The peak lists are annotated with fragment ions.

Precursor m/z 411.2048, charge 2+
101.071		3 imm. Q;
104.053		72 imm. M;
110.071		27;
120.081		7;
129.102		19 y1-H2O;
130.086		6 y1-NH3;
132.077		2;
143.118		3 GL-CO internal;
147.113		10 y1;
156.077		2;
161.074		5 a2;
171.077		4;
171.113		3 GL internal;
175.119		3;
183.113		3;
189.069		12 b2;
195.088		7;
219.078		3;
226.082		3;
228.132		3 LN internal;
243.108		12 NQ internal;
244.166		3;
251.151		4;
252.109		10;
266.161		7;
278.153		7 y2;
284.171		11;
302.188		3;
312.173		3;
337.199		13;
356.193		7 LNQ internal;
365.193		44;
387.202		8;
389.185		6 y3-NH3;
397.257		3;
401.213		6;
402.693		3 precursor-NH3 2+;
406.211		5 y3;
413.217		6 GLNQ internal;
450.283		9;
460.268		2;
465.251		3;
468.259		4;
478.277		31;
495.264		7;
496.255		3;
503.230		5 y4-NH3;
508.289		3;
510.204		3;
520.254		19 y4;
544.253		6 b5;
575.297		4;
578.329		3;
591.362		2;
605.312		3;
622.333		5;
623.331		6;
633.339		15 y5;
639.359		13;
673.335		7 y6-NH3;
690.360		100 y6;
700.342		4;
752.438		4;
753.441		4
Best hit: MGLNQMK 99%
PTMs: none | Precursor error: +1.8 ppm | Explained intensity: 54% | Cleavages seen: 6 of 6 | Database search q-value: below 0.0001 | From protein: Uncharacterized protein (Amuc_0513, B2UNY1) | Organism: Akkermansia muciniphila | Measured neutral mass: 820.395 Da | Order not shown by the fragments: none
Further peaks fit a co-eluting peptide: HGGIIINQLHK, 3+, precursor 410.58. Ions: b2 195.088, b3 252.109, y2 284.171, b4 365.193, y3 397.257, b5 478.277, b6 591.362, y5 639.359, y6 752.438

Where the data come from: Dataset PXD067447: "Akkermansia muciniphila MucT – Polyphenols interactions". Organism: Akkermansia muciniphila ATCC BAA-835. The sample: strain: MucT (ATCC BAA-835); material: cells; medium: basal medium; treatment: vehicle control; time: 12 h. The proteins had been digested by trypsin. Recorded with HCD fragmentation (instrument: Orbitrap Exploris 480).